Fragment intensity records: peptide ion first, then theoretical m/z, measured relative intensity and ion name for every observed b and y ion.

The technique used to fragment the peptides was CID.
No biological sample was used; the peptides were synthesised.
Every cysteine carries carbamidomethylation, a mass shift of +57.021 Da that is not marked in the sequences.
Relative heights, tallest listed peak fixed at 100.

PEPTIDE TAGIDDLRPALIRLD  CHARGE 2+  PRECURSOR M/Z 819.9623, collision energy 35
- 230.1135 (1) <b3>
- 247.1288 (1) <y2>
- 343.1976 (1) <b4>
- 399.2476 (1) <y7++>
- 403.2299 (3) <y3>
- 458.2245 (1) <b5>
- 470.2484 (1) <b9++>
- 477.2982 (3) <y8++>
- 516.3140 (3) <y4>
- 533.8402 (100) <y9++>
- 562.3090 (1) <b11++>
- 573.2515 (5) <b6>
- 591.3537 (28) <y10++>
- 618.8510 (1) <b12++>
- 629.3981 (4) <y5>
- 648.8671 (3) <y11++>
- 686.3356 (1) <b7>
- 696.9016 (31) <b13++>
- 700.4352 (2) <y6>
- 705.4092 (3) <y12++>
- 733.9199 (17) <y13++>
- 753.4435 (31) <b14++>
- 769.4385 (5) <y14++>
- 797.4880 (62) <y7>
- 842.4366 (15) <b8>
- 939.4894 (1) <b9>
- 953.5891 (1) <y8>
- 1010.5266 (2) <b10>
- 1066.6731 (8) <y9>
- 1123.6106 (6) <b11>
- 1181.7001 (1) <y10>
- 1236.6947 (6) <b12>
- 1296.7271 (1) <y11>
- 1392.7958 (1) <b13>
- 1409.8110 (1) <y12>
- 1466.8325 (1) <y13>

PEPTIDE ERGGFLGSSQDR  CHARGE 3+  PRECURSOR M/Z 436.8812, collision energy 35
- 172.0899 (1) <b3++>
- 175.1190 (24) <y1>
- 200.6006 (3) <b4++>
- 253.1219 (27) <y4++>
- 274.1348 (5) <b5++>
- 286.1510 (5) <b2>
- 290.1459 (22) <y2>
- 296.6379 (75) <y5++>
- 325.1486 (69) <y6++>
- 330.6768 (100) <b6++>
- 343.1725 (5) <b3>
- 359.1876 (55) <b7++>
- 381.6907 (28) <y7++>
- 400.1939 (14) <b4>
- 402.7036 (88) <b8++>
- 418.2045 (98) <y3>
- 446.2196 (26) <b9++>
- 455.2249 (2) <y8++>
- 483.7356 (3) <y9++>
- 505.2365 (98) <y4>
- 510.2489 (21) <b10++>
- 512.2463 (5) <y10++>
- 547.2623 (57) <b5>
- 567.7623 (20) <b11++>
- 590.2969 (7) <y11++>
- 592.2686 (46) <y5>
- 649.2900 (69) <y6>
- 660.3464 (89) <b6>
- 717.3679 (42) <b7>
- 762.3741 (1) <y7>
- 804.3999 (9) <b8>
- 891.4319 (1) <b9>
- 909.4424 (1) <y8>

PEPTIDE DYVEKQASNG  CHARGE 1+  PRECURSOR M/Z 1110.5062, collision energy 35
- 348.1514 (1) <y4>
- 378.1660 (14) <b3>
- 476.2100 (7) <y5>
- 507.2086 (26) <b4>
- 604.3049 (30) <y6>
- 635.3035 (14) <b5>
- 733.3475 (30) <y7>
- 763.3621 (100) <b6>
- 832.4159 (18) <y8>
- 834.3992 (81) <b7>
- 921.4312 (55) <b8>
- 995.4792 (75) <y9>
- 1035.4741 (61) <b9>

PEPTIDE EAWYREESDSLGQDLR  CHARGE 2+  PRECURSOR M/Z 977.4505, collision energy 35
- 288.2030 (26) <y2>
- 387.1663 (1) <b3>
- 403.2299 (2) <y3>
- 452.2302 (1) <y8++>
- 495.7462 (1) <y9++>
- 526.2276 (1) <b8++>
- 531.2885 (1) <y4>
- 550.2296 (1) <b4>
- 560.2675 (1) <y10++>
- 588.3100 (5) <y5>
- 627.2571 (1) <b10++>
- 701.3940 (4) <y6>
- 702.8393 (2) <y12++>
- 706.3307 (4) <b5>
- 776.3392 (2) <b13++>
- 784.3710 (2) <y13++>
- 788.4261 (100) <y7>
- 833.8526 (1) <b14++>
- 835.3734 (4) <b6>
- 877.4106 (3) <y14++>
- 890.3947 (1) <b15++>
- 903.4531 (3) <y8>
- 912.9292 (50) <y15++>
- 964.4159 (9) <b7>
- 990.4850 (12) <y9>
- 1051.4480 (3) <b8>
- 1119.5277 (6) <y10>
- 1166.4749 (92) <b9>
- 1248.5702 (8) <y11>
- 1253.5070 (3) <b10>
- 1366.5909 (5) <b11>
- 1404.6714 (1) <y12>
- 1423.6124 (2) <b12>
- 1551.6710 (4) <b13>
- 1666.6980 (74) <b14>
- 1779.7820 (3) <b15>